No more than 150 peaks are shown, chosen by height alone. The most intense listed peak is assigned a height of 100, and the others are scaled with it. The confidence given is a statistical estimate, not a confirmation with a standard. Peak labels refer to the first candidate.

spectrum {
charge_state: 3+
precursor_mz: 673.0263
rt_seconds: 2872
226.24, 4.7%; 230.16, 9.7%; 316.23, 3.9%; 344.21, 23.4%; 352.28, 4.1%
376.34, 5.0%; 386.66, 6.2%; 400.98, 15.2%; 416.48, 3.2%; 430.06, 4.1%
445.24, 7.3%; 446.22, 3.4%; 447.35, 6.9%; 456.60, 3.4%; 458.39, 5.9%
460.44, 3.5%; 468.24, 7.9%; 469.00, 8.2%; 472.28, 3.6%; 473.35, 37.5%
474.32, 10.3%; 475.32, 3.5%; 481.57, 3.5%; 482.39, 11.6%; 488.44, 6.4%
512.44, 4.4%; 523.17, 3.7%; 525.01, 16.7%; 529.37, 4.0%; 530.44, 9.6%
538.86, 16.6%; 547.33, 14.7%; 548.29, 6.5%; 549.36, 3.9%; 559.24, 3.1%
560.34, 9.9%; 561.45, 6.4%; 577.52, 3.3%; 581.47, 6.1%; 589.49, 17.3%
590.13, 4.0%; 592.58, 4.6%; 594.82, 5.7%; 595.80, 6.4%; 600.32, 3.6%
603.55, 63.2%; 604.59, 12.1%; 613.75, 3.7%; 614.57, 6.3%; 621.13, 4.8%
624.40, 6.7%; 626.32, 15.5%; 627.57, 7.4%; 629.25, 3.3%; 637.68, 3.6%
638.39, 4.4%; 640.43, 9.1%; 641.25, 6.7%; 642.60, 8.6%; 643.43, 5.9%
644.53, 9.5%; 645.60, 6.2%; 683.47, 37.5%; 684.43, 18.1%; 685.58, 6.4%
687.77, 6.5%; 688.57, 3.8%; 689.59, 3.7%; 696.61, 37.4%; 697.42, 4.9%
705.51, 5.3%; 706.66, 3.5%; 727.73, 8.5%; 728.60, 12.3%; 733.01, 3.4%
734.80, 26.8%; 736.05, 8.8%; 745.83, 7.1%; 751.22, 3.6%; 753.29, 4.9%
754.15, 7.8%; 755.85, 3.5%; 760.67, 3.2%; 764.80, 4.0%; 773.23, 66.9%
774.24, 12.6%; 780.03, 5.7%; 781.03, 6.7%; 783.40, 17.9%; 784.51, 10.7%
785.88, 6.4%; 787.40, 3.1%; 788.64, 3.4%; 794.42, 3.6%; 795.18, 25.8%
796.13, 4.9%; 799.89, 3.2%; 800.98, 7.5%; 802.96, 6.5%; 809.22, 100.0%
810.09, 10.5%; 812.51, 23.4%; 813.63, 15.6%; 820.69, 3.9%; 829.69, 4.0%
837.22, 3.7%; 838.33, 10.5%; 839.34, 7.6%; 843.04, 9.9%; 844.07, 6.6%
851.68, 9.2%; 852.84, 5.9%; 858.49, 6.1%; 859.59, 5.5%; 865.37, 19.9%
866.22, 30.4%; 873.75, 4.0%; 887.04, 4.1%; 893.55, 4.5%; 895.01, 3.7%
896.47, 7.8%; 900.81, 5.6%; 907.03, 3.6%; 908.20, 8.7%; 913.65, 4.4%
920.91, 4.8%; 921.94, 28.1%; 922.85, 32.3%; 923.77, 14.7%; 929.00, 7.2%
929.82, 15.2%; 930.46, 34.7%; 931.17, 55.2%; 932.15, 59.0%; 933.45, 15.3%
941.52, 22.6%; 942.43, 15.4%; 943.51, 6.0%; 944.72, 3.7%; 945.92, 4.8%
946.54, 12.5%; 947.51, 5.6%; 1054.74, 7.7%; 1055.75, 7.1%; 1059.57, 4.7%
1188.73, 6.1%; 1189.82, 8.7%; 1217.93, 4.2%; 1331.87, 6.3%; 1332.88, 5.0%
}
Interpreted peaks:
y4 529.37
y5 626.32
y6 683.47
y7 812.51
y8 941.52
y13++ 773.23
b1 344.21
b2 473.35
b5++ 400.98
b6++ 482.39
b7++ 538.86
b8++ 603.55
b10++ 696.61
b12++ 809.22
b13++ 865.37
b14++ 921.94
b5-NH3 783.40
b6-NH3 946.54
a1 316.23
a2 445.24
b2 M+1 474.32
y6 M+1 684.43
b5-NH3 M+1 784.51
y7 M+1 813.63
y8 M+1 942.43
b6-NH3 M+1 947.51
ID: (tmt)-NEGRNYIEEGPQILR [0.99]
Elemental formula: C84[13C]4H142N25[15N]O28
Mass error: -1.0 ppm
Backbone bonds with an ion: 12 of 14
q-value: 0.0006
Stretches of unproven order: G3-N5

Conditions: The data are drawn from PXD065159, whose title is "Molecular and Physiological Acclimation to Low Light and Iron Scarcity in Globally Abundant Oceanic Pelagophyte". Organism of origin: Pelagomonas calceolata. Sample details: strain: CCMP1756; material: cells; medium: Aquil synthetic seawater; mixed conditions: iron replete, deplete and resupply at high and low light, day and night, plus pooled reference; fraction: 4. The digesting enzyme was trypsin. MS instrument: LTQ Orbitrap Velos | fragmentation: CID. Expect fragment mass errors of up to 0.5 m/z.